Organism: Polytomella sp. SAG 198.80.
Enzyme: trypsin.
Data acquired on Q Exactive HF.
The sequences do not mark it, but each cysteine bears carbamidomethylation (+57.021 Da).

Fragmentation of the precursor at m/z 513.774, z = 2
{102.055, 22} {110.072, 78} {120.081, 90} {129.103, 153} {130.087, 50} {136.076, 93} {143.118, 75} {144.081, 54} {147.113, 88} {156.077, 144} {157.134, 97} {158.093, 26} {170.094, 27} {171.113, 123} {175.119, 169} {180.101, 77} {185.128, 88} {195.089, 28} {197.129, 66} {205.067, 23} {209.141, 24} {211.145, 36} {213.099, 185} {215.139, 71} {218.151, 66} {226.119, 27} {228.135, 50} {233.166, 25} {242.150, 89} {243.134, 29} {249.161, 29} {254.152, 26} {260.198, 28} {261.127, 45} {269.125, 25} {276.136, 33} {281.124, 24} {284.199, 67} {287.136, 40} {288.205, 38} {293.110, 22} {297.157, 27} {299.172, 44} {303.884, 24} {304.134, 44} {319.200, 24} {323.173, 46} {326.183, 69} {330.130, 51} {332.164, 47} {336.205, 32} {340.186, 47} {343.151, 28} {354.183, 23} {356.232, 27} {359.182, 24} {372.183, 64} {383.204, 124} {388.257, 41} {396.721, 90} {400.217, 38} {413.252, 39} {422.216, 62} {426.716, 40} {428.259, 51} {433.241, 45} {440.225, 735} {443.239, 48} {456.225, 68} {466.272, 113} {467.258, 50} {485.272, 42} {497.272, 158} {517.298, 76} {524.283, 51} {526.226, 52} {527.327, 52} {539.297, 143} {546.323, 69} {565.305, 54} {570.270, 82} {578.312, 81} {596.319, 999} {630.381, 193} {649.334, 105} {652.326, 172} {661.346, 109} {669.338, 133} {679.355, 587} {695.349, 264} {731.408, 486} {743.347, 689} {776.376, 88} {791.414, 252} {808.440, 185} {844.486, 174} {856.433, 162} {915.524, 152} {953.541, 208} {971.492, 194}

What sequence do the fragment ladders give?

Precursor at m/z 513.774 and 2+, hence neutral mass 1025.533 Da.

The y series goes from the C-terminus, and its starting value is water plus a proton (19.018):
y1 156.077: +137.059 = H
y2 213.099: +57.022 = G
y3 326.183: +113.084 = L/I
y4 383.204: +57.021 = G
y5 440.225: +57.021 = G
y6 539.297: +99.072 = V
y7 596.319: +57.022 = G
y8 743.347: +147.028 = M(+15.99)
y9 856.433: +113.086 = L/I
Whole peptide (MH+) minus the last y ion: 170.11 = perhaps A + V, or G + L/I (order unknown)

b ladder (N-terminus first), start = proton (1.007):
b2 171.113: +170.106 = perhaps A + V, or G + L/I (order unknown)
b3 284.199: +113.086 = L/I

Putting the steps together: (170.106 Da)LM(ox)GVGGLGH. This is not a full sequence. Each L may be isoleucine.

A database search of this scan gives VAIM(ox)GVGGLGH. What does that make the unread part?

The gap of 170.106 is VA, calculated 170.106.
Its calculated mass is 1025.533 Da, and the precursor gives 1025.533.

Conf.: 99%
Fragment annotation:
* 110.072 = imm(H)
* 143.118 = a2
* 156.077 = y1
* 171.113 = b2
* 195.089 = y2-H2O
* 213.099 = y2
* 228.135 = GGL internal
* 284.199 = b3
* 304.134 = M(ox)GV internal
* 326.183 = y3
* 332.164 = AIM(ox) internal
* 372.183 = y8++
* 383.204 = y4
* 440.225 = y5
* 539.297 = y6
* 596.319 = y7
* 679.355 = y8-CH4SO
* 743.347 = y8
* 856.433 = y9